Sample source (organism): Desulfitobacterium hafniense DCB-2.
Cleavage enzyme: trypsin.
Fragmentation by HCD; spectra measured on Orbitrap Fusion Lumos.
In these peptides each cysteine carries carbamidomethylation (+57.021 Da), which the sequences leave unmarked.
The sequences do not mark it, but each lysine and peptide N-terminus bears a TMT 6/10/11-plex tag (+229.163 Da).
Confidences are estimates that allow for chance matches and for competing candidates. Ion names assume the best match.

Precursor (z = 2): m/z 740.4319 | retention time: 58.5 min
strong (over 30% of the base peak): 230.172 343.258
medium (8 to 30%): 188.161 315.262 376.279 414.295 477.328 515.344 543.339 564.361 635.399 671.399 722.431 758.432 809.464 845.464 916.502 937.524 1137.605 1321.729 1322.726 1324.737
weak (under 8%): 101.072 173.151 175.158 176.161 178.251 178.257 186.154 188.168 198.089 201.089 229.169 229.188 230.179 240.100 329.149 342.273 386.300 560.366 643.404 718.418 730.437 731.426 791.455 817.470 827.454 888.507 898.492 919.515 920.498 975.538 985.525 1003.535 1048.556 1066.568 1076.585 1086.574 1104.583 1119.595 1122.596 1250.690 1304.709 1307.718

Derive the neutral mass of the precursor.
That works out to 1478.849 Da: (m/z − 1.00728) × 2.

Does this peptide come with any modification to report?
Nope.

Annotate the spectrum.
{"376.279": "y1 +K", "477.328": "y2 +T", "564.361": "y3 +S", "635.399": "y4 +A", "722.431": "y5 +S", "809.464": "y6 +S", "937.524": "y7 +Q", "1066.568": "y8 +E", "1137.605": "y9 +A", "343.258": "b1 +L", "414.295": "b2 +A", "543.339": "b3 +E", "671.399": "b4 +Q", "758.432": "b5 +S", "845.464": "b6 +S", "916.502": "b7 +A", "1003.535": "b8 +S", "1104.583": "b9 +T", "791.455": "y6-H2O", "919.515": "y7-H2O", "920.498": "y7-NH3", "1048.556": "y8-H2O", "1119.595": "y9-H2O", "827.454": "b6-H2O", "898.492": "b7-H2O", "985.525": "b8-H2O", "1086.574": "b9-H2O", "315.262": "a1", "386.300": "a2", "515.344": "a3", "643.404": "a4", "730.437": "a5", "817.470": "a6", "888.507": "a7", "975.538": "a8", "1076.585": "a9", "731.426": "parent-H2O^2", "201.089": "int AE", "329.149": "int AEQ", "101.072": "Imm-Q", "230.172": "cleaved tag"}

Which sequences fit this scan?
LAEQSSASTK
Posterior probability: 99%

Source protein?
Methyl-accepting chemotaxis sensory transducer (Dhaf_4543, B8FWP6), residues 524 to 533.

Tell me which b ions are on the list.
b1, b2, b3, b4, b5, b6, b7, b8 and b9.

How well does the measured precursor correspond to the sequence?
Against the calculated m/z of 740.4246, the error is +9.9 ppm.

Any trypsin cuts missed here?
No.